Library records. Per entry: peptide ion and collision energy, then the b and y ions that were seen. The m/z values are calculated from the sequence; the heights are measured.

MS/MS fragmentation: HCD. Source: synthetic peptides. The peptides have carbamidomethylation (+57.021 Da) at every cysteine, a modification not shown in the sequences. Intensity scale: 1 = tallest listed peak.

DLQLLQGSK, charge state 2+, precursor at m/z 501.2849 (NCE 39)
- 147.1128=0.250 = y1
- 229.1183=0.560 = b2
- 234.1448=0.250 = y2
- 266.6581=0.020 = y5^2+
- 291.1663=1.000 = y3
- 357.1768=0.340 = b3
- 419.2249=0.520 = y4
- 470.2609=0.050 = b4
- 532.3090=0.690 = y5
- 645.3930=0.530 = y6
- 773.4516=0.180 = y7

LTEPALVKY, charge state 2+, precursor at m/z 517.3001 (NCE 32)
- 182.0812=0.100 = y1
- 215.1390=0.360 = b2
- 297.1865=0.020 = y5^2+
- 310.1761=0.570 = y2
- 344.1816=0.020 = b3
- 345.7129=0.290 = y6^2+
- 409.2445=0.230 = y3
- 512.2715=0.070 = b5
- 522.3286=0.090 = y4
- 593.3657=0.130 = y5
- 625.3555=0.030 = b6
- 690.4185=1.000 = y6
- 724.4240=0.020 = b7
- 819.4611=0.350 = y7
- 920.5088=0.350 = y8

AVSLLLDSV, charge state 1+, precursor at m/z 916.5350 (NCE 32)
- 171.1128=0.261 = b2
- 205.1183=0.154 = y2
- 258.1448=0.631 = b3
- 320.1452=0.092 = y3
- 371.2289=1.000 = b4
- 433.2293=0.062 = y4
- 484.3130=0.738 = b5
- 546.3134=0.092 = y5
- 597.3970=0.154 = b6
- 659.3974=0.015 = y6
- 712.4240=0.077 = b7
- 799.4560=0.031 = b8

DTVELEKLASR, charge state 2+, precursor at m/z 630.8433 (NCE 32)
- 175.1190=0.567 = y1
- 217.0819=0.467 = b2
- 262.1510=0.100 = y2
- 316.1503=0.133 = b3
- 333.1881=0.200 = y3
- 408.7505=0.233 = y7^2+
- 445.1929=0.433 = b4
- 446.2722=0.400 = y4
- 464.7529=0.067 = b8^2+
- 473.2718=0.367 = y8^2+
- 522.8060=0.400 = y9^2+
- 574.3671=0.500 = y5
- 703.4097=0.767 = y6
- 816.4938=0.833 = y7
- 928.4986=0.167 = b8
- 945.5364=1.000 = y8
- 1044.6047=0.233 = y9